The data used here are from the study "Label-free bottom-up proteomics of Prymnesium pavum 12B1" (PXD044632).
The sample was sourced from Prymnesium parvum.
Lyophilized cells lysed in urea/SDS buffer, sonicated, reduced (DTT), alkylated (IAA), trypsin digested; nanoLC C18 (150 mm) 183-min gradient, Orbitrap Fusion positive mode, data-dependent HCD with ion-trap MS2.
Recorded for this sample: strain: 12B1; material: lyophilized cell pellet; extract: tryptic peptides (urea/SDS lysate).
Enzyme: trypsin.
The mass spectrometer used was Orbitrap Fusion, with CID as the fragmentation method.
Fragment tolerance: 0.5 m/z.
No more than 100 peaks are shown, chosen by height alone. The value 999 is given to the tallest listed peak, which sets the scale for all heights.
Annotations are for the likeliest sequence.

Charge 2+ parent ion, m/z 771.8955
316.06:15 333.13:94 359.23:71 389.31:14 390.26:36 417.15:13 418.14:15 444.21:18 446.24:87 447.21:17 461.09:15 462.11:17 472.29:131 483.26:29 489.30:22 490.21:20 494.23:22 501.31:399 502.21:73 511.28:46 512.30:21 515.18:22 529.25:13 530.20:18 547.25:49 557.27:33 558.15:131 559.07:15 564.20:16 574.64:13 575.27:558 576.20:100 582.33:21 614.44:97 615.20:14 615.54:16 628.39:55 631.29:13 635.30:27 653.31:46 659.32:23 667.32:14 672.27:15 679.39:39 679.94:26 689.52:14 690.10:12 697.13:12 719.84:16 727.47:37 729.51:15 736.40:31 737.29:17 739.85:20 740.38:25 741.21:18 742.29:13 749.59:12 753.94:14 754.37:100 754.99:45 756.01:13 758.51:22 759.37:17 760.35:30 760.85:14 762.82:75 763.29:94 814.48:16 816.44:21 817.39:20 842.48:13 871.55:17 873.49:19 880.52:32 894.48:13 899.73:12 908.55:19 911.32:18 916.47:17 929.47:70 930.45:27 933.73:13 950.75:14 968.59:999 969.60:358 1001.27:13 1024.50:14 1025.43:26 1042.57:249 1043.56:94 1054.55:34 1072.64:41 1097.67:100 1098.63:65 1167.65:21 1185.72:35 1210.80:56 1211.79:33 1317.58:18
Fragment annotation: y5 = 501.31, y6 = 614.44, y7 = 727.47, y10 = 968.59, y11 = 1097.67, y12 = 1210.80, y13²⁺ = 679.39, b3 = 333.13, b4 = 446.24, b5 = 575.27, b8 = 816.44, b9 = 929.47, b10 = 1042.57, y5-H2O = 483.26, b5-H2O = 557.27, b5-NH3 = 558.15, a5 = 547.25, b4 isotope = 447.21, y5 isotope = 502.21, b5-NH3 isotope = 559.07, b5 isotope = 576.20, b9 isotope = 930.45, y10 isotope = 969.60, b10 isotope = 1043.56, y11 isotope = 1098.63, y12 isotope = 1211.79
Best match: NAM[Oxidation]LEPGSLLPTGAR, probability 99%
Source protein: Gamma carbonic anhydrase (AB1Y20_008146, A0AB34IU48)
Organism: Prymnesium parvum
Neutral mass: 1541.776 Da
Order not shown by the fragments: N1-A2, P6-S8, P11-R15